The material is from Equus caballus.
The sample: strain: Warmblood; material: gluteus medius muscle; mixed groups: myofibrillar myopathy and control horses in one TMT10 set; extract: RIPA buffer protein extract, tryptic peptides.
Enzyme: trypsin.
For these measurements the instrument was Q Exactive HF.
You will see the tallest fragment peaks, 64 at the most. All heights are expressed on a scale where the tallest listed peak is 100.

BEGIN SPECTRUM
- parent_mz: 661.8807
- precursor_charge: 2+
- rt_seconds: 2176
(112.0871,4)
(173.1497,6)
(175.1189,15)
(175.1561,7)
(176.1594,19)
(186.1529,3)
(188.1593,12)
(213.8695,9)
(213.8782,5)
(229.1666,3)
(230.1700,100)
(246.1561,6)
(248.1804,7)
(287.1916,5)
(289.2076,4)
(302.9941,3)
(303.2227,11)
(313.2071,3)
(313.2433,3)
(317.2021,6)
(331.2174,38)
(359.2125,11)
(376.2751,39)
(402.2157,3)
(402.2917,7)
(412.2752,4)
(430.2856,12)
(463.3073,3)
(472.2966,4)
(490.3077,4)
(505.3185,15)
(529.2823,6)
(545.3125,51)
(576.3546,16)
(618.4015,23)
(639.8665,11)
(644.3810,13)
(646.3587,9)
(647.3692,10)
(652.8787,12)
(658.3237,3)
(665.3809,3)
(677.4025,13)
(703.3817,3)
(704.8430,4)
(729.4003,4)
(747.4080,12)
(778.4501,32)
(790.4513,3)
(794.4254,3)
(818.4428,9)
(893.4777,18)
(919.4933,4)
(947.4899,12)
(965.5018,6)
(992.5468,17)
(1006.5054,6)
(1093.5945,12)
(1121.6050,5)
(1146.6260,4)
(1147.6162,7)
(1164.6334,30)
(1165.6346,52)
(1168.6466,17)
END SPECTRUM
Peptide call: (tmt)-TVDTTAEK(tmt), probability 99%
Modifications: a TMT 6/10/11-plex tag on the N-terminus and a TMT 6/10/11-plex tag on K8
Precursor error: -2.0 ppm
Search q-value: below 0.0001
Precursor neutral mass: 1321.747 Da
Stretches of unproven order: none
Annotation: 230.1700 = tag ion, 303.2227 = a1, 331.2174 = b1, 376.2751 = y1, 402.2917 = a2, 412.2752 = b2-H2O, 430.2856 = b2, 505.3185 = y2, 545.3125 = b3, 576.3546 = y3, 646.3587 = b4, 652.8787 = prec-H2O(2+), 677.4025 = y4, 729.4003 = b5-H2O, 747.4080 = b5, 778.4501 = y5, 790.4513 = a6, 818.4428 = b6, 893.4777 = y6, 919.4933 = a7, 947.4899 = b7, 992.5468 = y7